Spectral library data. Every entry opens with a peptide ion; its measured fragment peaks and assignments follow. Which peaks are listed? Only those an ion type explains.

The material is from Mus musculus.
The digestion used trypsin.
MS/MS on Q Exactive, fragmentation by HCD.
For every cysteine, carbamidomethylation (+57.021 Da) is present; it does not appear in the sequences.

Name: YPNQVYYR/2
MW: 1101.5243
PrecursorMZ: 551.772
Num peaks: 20
84.0448 21 imm. Q-NH3
87.0558 14 imm. N
101.0711 32 imm. Q
136.0759 100 imm. Y
175.1193 44 y(1)
184.1086 11 PN-CO internal
212.1038 28 PN internal
233.1284 22 a(2)
261.1242 17 b(2)
263.1403 11 VY internal
338.1816 11 y(2)
340.1622 14 PNQ internal
461.7258 14 y(7)-NH3^2
470.2390 63 y(7)^2
501.2481 39 y(3)
600.3138 28 y(4)
728.3773 31 y(5)
747.3481 17 b(6)-H2O
842.4177 62 y(6)
939.4682 20 y(7)
Conf.: near certain, 99%

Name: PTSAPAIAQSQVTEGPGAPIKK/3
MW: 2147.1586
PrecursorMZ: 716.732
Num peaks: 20
169.0979 21 AP internal
171.1128 49 a(2)
199.1087 29 b(2)
240.1333 15 APA internal
268.1300 37 b(3)-H2O
275.2080 17 y(2)
282.1812 21 PAI internal
286.1391 14 b(3)
339.1643 29 b(4)-H2O
357.1759 25 b(4)
448.7564 19 y(9)^2
485.3436 48 y(4)
638.3500 37 b(7)
710.4495 33 y(7)
767.4747 42 y(8)
896.5018 100 y(18)^2
975.5300 24 y(20)^2
976.0364 41 y(20)^2 iso1
997.5732 71 y(10)
1224.6840 24 y(12)
Conf.: near certain, 99%

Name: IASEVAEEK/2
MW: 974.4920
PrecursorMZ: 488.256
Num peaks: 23
72.0812 15 imm. V
84.0448 8 imm. E-H2O
84.0812 23 imm. K-NH3
86.0968 100 imm. L/I
102.0553 8 imm. E
129.1025 47 y(1)-H2O
130.0866 14 y(1)-NH3
131.0818 4 AS-CO internal
143.1182 7 VA-CO internal
147.1130 46 y(1)
157.1338 21 a(2)
159.0766 10 AS internal
171.1133 6 VA internal
185.1287 18 b(2)
201.1238 23 EV-CO internal
217.0817 4 SE internal
229.1184 25 EV internal
258.1449 5 y(2)-H2O
276.1555 5 y(2)
387.1880 5 y(3)-H2O
476.2346 5 y(4)
791.3798 18 y(7)
862.4117 8 y(8)
Conf.: near certain, 99%